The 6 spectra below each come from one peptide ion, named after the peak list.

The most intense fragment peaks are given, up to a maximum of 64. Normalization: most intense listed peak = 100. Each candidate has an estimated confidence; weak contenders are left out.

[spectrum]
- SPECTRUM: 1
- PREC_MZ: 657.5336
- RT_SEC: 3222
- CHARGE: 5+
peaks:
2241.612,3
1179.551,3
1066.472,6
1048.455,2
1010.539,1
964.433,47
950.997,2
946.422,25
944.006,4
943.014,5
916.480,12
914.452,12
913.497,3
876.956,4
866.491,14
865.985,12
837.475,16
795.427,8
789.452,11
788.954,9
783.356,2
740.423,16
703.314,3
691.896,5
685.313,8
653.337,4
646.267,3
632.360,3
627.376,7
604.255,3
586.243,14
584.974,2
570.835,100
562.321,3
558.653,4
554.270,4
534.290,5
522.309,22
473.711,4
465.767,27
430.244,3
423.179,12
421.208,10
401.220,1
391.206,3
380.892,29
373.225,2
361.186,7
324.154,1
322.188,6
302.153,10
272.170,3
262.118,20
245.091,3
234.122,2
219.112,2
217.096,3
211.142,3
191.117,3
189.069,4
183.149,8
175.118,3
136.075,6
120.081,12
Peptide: HLSYTC(+57.02)KM(+15.99)GLVSC(+57.02)GPPPELPLAQVFGRPR - probable
Fragment ions: 120.081 is immonium F, 136.075 is immonium Y, 175.118 is y1, 183.149 is LP-CO internal, 211.142 is LP internal, 272.170 is y2, 324.154 is PPE internal, 380.892 is y10^3+, 421.208 is PPPE internal, 430.244 is y7^2+, 465.767 is y8^2+, 522.309 is y9^2+, 534.290 is PPPEL internal, 558.653 is y15^3+, 562.321 is y10-NH3^2+, 570.835 is y10^2+, 627.376 is y11^2+, 632.360 is y5, 691.896 is y12^2+, 740.423 is y13^2+, 788.954 is y14^2+, 789.452 is y14^2+ isotope, 837.475 is y15^2+, 865.985 is y16^2+, 866.491 is y16^2+ isotope, 913.497 is y8-NH3

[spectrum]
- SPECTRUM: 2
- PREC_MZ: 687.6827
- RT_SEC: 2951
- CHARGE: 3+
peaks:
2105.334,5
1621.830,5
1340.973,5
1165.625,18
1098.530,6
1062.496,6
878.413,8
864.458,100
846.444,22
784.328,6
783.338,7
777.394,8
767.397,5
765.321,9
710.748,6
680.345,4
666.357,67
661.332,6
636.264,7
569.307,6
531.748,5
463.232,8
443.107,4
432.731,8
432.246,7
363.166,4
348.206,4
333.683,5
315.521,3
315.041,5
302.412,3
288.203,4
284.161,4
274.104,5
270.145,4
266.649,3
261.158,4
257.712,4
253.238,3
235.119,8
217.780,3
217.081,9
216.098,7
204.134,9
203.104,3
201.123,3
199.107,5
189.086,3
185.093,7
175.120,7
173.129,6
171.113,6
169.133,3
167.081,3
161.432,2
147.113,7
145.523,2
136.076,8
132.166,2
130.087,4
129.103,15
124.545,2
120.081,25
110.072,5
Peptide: TN(+0.98)GSQFFITTVPTPHLDGK - secure
Fragment ions: 110.072 is immonium H, 120.081 is immonium F, 129.103 is y1-H2O, 130.087 is y1-NH3, 147.113 is y1, 171.113 is PT-CO internal, 173.129 is TV-CO internal, 185.093 is TT-H2O internal, 189.086 is a2, 199.107 is PT internal, 201.123 is TV internal, 203.104 is TT internal, 204.134 is y2, 216.098 is SQ internal, 217.081 is b2, 235.119 is PH internal, 261.158 is FI internal, 274.104 is b3, 333.683 is y6^2+, 348.206 is PHL internal, 363.166 is SQF internal, 432.246 is y4, 432.731 is y8^2+, 463.232 is PHLD internal, 569.307 is y5, 636.264 is b6, 661.332 is PTPHLD internal, 666.357 is y6, 765.321 is b7-H2O, 767.397 is y7, 783.338 is b7, 846.444 is y8-H2O, 864.458 is y8, 878.413 is b8-H2O, 1165.625 is y11

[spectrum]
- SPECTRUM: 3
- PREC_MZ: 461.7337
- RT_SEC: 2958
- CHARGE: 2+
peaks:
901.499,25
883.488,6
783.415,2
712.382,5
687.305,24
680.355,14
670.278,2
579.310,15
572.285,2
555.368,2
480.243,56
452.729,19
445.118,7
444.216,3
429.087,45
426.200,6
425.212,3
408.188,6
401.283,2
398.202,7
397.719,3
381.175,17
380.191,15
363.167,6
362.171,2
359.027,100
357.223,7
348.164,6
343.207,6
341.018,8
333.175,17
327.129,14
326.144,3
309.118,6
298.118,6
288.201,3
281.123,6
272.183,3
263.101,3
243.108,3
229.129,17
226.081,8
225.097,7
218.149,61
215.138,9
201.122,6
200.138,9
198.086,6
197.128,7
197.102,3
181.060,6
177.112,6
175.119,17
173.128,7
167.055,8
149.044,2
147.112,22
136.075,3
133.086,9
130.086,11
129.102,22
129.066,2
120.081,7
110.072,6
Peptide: QNTVFDAK - secure
Fragment ions: 120.081 is immonium F, 129.102 is y1-H2O, 130.086 is y1-NH3, 147.112 is y1, 200.138 is y2-H2O, 201.122 is y2-NH3, 218.149 is y2, 225.097 is b2-H2O, 226.081 is b2-NH3, 243.108 is b2, 326.144 is b3-H2O, 327.129 is b3-NH3, 333.175 is y3, 362.171 is VFD internal, 425.212 is b4-H2O, 426.200 is b4-NH3, 452.729 is p-H2O^2+, 480.243 is y4, 572.285 is b5-H2O, 579.310 is y5, 680.355 is y6, 687.305 is b6-H2O

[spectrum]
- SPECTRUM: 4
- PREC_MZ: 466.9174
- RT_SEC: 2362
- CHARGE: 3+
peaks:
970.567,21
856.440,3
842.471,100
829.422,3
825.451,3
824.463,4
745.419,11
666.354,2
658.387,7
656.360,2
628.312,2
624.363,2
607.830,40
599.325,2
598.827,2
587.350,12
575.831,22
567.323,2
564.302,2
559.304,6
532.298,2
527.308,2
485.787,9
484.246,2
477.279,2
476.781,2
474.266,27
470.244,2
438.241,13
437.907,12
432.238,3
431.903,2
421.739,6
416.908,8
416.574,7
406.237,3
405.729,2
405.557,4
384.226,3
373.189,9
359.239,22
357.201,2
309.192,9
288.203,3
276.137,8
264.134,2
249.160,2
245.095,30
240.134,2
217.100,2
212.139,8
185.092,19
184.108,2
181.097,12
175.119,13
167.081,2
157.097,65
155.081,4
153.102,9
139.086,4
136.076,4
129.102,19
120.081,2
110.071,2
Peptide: SPPM(+15.99)KPSALDAIR - secure
Fragment ions: 157.097 is a2, 167.081 is b2-H2O, 175.119 is y1, 185.092 is b2, 217.100 is PM(+15.99)-CO internal, 245.095 is PM(+15.99) internal, 264.134 is b3-H2O, 276.137 is M(+15.99)K internal, 288.203 is y2, 359.239 is y3, 373.189 is PM(+15.99)K internal, 384.226 is KPSA internal, 405.557 is y11^3+, 421.739 is y8^2+, 437.907 is y12^3+, 438.241 is y12^3+ isotope, 470.244 is PPM(+15.99)K internal, 474.266 is y4, 476.781 is y9-H2O^2+, 477.279 is y9-H2O^2+ isotope, 485.787 is y9^2+, 527.308 is y10-CH4SO^2+, 559.304 is y10^2+, 575.831 is y11-CH4SO^2+, 587.350 is y5, 598.827 is y11-H2O^2+, 599.325 is y11-H2O^2+ isotope, 607.830 is y11^2+, 628.312 is PM(+15.99)KPSA internal, 656.360 is y12^2+, 658.387 is y6, 745.419 is y7, 824.463 is y8-H2O, 825.451 is y8-NH3, 842.471 is y8, 970.567 is y9

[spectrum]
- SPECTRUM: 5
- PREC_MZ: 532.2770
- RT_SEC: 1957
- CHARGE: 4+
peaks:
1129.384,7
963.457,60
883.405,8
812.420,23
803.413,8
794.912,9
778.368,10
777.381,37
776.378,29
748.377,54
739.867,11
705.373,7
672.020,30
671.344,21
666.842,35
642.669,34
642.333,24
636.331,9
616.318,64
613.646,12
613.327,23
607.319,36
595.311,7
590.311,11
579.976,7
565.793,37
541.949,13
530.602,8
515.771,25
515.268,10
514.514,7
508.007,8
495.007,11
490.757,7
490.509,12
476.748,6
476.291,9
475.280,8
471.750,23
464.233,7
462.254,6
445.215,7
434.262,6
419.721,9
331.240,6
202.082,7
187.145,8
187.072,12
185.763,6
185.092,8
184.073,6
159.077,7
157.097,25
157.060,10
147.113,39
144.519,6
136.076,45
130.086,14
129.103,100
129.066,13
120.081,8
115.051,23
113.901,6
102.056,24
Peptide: GGSSTIKYTTTSSSSRKSYK - secure
Fragment ions: 115.051 is b2, 129.103 is y1-H2O, 130.086 is y1-NH3, 136.076 is immonium Y, 147.113 is y1, 184.073 is b3-H2O, 202.082 is b3, 419.721 is y7-NH3^2+, 471.750 is y8^2+, 515.268 is y9^2+, 541.949 is y14^3+, 565.793 is y10^2+, 607.319 is y11-H2O^2+, 613.327 is y16^3+, 616.318 is y11^2+, 642.333 is y17^3+, 642.669 is y17^3+ isotope, 666.842 is y12^2+, 671.344 is y18^3+, 739.867 is y13-NH3^2+, 748.377 is y13^2+, 777.381 is b8-NH3, 803.413 is y14-H2O^2+, 812.420 is y14^2+

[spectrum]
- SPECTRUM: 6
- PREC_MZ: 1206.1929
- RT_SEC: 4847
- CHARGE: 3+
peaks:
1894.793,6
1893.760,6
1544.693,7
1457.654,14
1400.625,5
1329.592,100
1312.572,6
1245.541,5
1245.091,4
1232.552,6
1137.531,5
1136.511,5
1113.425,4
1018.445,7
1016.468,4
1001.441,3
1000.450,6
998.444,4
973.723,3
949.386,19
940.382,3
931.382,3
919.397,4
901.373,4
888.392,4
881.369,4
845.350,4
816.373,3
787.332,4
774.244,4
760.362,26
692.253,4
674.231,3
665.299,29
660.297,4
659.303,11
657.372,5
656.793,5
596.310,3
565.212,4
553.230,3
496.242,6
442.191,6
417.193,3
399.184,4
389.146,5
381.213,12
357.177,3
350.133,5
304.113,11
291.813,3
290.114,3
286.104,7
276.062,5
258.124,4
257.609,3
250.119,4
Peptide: SDTIC(+57.02)DLGGVNELANYGEYSGAPSEQQTYDYAK isolated at M+1 - probable
Fragment ions: 276.062 is C(+57.02)D internal, 286.104 is b3-H2O, 304.113 is b3, 350.133 is YGE internal, 357.177 is NEL internal, 381.213 is y3, 389.146 is IC(+57.02)D internal, 399.184 is b4-H2O, 417.193 is b4, 442.191 is PSEQ internal, 496.242 is y4, 656.793 is y11-NH3^2+, 659.303 is y5, 665.299 is y11^2+, 692.253 is b6, 760.362 is y6, 787.332 is b7-H2O, 901.373 is b9-H2O, 919.397 is b9, 998.444 is y8-H2O, 1000.450 is b10-H2O, 1016.468 is y8, 1018.445 is b10, 1232.552 is y10, 1312.572 is y11-NH3, 1329.592 is y11, 1400.625 is y12, 1457.654 is y13, 1544.693 is y14

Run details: Biological source: Homo sapiens. Ions fragmented via HCD.